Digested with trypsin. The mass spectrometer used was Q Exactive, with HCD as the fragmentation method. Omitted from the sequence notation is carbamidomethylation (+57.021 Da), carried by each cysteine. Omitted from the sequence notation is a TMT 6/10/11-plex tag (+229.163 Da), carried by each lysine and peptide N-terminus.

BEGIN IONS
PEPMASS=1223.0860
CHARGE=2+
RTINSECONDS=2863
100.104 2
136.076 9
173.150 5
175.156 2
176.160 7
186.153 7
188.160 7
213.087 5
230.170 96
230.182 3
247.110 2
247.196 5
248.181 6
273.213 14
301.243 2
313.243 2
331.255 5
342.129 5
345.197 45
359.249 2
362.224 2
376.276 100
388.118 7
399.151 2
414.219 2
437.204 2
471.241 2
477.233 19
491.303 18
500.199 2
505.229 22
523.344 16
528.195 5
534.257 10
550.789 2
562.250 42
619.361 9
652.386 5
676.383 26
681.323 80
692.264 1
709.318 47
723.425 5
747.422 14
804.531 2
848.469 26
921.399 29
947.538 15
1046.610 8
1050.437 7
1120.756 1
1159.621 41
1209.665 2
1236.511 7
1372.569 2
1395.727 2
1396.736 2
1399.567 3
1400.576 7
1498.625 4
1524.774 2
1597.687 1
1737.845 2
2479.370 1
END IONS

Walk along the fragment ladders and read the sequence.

The precursor ion (m/z 1223.0860, charge 2+) has a neutral mass of 2444.157 Da.

y-ion series, C-terminus onward, starting at 19.018 (water plus a proton):
y1 376.276: +357.258 = K(+229.16)
y2 491.303: +115.027 = D
y3 619.361: +128.058 = Q
y4 676.383: +57.022 = G
y5 747.422: +71.039 = A
y6 848.469: +101.047 = T
y7 947.538: +99.069 = V
y8 1046.610: +99.072 = V
y9 1209.665: +163.055 = Y
y ion 1395.727: +186.062 = tentatively W, or A + D, or E + G, order unknown
y ion 1524.774: +129.047 = E
MH+ - last y ion: 920.39 = an unread stretch

b series, reading in from the N-terminus, initial value a proton (1.007):
b1 345.197: +344.190 = D with the terminal +229.16
b2 505.229: +160.032 = C(+57.02)
b3 562.250: +57.021 = G
b4 709.318: +147.068 = F
b6 921.399: +212.081 = tentatively D + P, order unknown
b7 1050.437: +129.038 = E
b ion 1236.511: +186.074 = tentatively W, or A + D, or E + G, order unknown
b ion 1399.567: +163.056 = Y
b ion 1498.625: +99.058 = V

That gives DCGF<212.081>E<186.074>YVVTAGQDK; these steps do not settle the rest.

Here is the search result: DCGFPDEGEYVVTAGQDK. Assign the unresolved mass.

212.081 = PD (calculated 212.080)
186.074 = GE (calculated 186.064)
Peptide mass: 2444.157 Da (calculated).

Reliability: 0.99
Annotation:
- y1+, 376.276
- whole tag, 230.170
- a4+, 681.323
- b4+, 709.318
- b1+, 345.197
- b3+, 562.250
- b6+, 921.399
- y4+, 676.383
- y6+, 848.469
- b2+, 505.229
- a2+, 477.233
- y2+, 491.303
- y7+, 947.538
- y5+, 747.422
- a3+, 534.257
- Y immonium, 136.076
- y3+, 619.361
- y8+, 1046.610
- b9+, 1236.511
- b7+, 1050.437
- PDEGE internal, 528.195
- PD internal, 213.087
- PDE internal, 342.129
- b11+, 1498.625
- b10+, 1399.567
- y11+ isotope, 1396.736
- y11+, 1395.727
- y9+, 1209.665
- y12+, 1524.774
- PDEG internal, 399.151
- y1-NH3+, 359.249